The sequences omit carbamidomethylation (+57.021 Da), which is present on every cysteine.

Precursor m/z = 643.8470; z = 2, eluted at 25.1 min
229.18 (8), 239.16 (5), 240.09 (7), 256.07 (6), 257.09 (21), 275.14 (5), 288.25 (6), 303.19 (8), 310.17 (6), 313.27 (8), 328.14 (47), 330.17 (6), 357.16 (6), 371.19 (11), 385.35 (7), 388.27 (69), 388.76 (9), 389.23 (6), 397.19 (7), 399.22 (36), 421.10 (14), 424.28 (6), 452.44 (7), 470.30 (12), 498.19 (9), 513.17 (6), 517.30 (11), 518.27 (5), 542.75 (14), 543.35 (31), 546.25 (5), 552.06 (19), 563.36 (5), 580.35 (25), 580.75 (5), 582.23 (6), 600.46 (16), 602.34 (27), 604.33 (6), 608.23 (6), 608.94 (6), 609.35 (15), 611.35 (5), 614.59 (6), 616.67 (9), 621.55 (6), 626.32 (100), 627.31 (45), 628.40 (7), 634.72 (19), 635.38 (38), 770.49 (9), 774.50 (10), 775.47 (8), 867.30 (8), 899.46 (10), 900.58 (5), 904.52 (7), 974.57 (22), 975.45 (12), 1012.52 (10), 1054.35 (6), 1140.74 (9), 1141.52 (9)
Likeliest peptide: ALQAEKEELQK
Posterior probability: 0.99
Modified residues: none | Chemical formula: C55H95N15O20 | Calculated monoisotopic mass: 1285.6878 Da | Error: -6.5 ppm | Matched intensity: 29% | Bonds covered: 8 of 10 | Protein match: Endoplasmic reticulum transmembrane protein (AB1Y20_020996, A0AB34JIE7) | Residues: 149-159 | Measured neutral mass: 1285.679 Da | Residues whose order the peaks leave open: A1-L2, K6-E7
Assigned peaks: y2-18 = 257.09, y2 = 275.14, b3 = 313.27, y3-17 = 371.19, y3 = 388.27, y7(2+) = 452.44, b5 = 513.17, y4 = 517.30, y9(2+) = 552.06, prec-18(2+) = 634.72, b7 = 770.49, y6 = 774.50, b8 = 899.46, b8 13C = 900.58, y8 = 974.57, y8 13C = 975.45, b9 = 1012.52, b10 = 1140.74

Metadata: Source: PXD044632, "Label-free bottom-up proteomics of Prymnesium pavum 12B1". Sample from Prymnesium parvum. Sample conditions: strain: 12B1; material: lyophilized cell pellet; extract: tryptic peptides (urea/SDS lysate). The enzyme used for digestion was trypsin. Which instrument and fragmentation? Orbitrap Fusion and CID. Low-resolution MS/MS; allow 0.5 m/z on fragment masses.